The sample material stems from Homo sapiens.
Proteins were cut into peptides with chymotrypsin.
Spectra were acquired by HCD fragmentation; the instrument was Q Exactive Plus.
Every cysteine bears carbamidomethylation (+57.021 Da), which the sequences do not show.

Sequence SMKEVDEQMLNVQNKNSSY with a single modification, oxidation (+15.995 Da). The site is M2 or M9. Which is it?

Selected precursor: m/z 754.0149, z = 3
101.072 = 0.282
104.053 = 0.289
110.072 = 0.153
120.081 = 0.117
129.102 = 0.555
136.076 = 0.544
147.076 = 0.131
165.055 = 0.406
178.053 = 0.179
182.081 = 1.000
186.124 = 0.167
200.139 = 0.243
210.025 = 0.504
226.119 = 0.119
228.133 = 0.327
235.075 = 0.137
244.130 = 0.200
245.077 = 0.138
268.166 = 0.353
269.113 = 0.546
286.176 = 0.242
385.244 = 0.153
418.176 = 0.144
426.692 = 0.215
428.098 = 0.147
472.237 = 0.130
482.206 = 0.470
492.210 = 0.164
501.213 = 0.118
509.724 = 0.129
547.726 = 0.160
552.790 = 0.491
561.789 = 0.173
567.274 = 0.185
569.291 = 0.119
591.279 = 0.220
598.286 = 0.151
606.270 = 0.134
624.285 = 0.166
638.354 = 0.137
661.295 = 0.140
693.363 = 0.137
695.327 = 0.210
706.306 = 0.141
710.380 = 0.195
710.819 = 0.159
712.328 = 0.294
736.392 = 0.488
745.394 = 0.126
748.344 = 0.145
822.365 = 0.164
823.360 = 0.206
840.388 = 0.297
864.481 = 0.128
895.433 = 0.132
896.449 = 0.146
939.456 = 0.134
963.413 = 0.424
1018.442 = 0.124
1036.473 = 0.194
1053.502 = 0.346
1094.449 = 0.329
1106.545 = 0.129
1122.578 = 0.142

Take b8 2+ at 482.206, b5 at 591.279 and b8 at 963.413: this evidence fits M2 and not M9. The answer is M2, corresponding to SM(ox)KEVDEQMLNVQNKNSSY.

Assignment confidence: 99%
Identified fragments: {"imm. Q": 101.07, "imm. M": 104.05, "imm. Y": 136.08, "y1": 182.08, "int(LN-CO)": 200.14, "int(LN)": 228.13, "b2": 235.08, "int(DE)": 245.08, "y2": 269.11, "b7 2+": 418.18, "int(KEVD)": 472.24, "b8 2+": 482.21, "b4": 492.21, "b9 2+": 547.73, "b5": 591.28, "y5": 598.29, "b11 2+": 661.30, "b6": 706.31, "b12 2+": 710.82, "y6": 712.33, "p-NH3 3+": 748.34, "y7-H2O": 822.37, "y7-NH3": 823.36, "y7": 840.39, "y8": 939.46, "b8": 963.41, "y9-NH3": 1036.47, "y9": 1053.50, "b9": 1094.45}